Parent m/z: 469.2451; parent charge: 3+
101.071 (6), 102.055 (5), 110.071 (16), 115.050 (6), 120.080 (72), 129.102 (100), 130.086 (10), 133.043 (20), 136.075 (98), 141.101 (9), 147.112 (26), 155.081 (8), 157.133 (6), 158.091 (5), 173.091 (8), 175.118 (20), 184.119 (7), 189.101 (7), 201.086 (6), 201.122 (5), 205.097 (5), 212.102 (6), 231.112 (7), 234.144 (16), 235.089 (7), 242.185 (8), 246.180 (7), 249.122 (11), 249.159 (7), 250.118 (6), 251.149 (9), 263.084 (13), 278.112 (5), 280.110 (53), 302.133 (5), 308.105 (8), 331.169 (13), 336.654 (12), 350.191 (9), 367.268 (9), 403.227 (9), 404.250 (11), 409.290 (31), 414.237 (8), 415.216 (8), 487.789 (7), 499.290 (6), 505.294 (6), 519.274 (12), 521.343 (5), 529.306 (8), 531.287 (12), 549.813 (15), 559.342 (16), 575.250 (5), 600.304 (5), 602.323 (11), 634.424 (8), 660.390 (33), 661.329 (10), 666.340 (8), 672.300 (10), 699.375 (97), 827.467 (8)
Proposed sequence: C[Carbamidomethyl]FTGLKPAQVER [very strong]
Precursor mass error: -3.5 ppm
Bond coverage: 8 of 11
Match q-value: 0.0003
Specificity: one end was not made by the enzyme
Stretches of unproven order: C1-F2, G4-L5, V10-E11
Matched peaks: 101.071 Imm-Q | 102.055 Imm-E | 120.080 Imm-F | 133.043 a1 | 158.091 y1-NH3 | 175.118 y1 | 280.110 a2 | 308.105 b2 | 350.191 y6 2+ | 403.227 y3 | 414.237 y7 2+ | 499.290 y9 2+ | 531.287 y4 | 549.813 y10 2+ | 602.323 y5 | 699.375 y6 | 827.467 y7

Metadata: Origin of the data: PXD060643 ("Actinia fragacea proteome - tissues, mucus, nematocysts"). Material from Actinia fragacea was analysed. The enzyme used for digestion was trypsin. Instrument and fragmentation method: Q Exactive HF, HCD.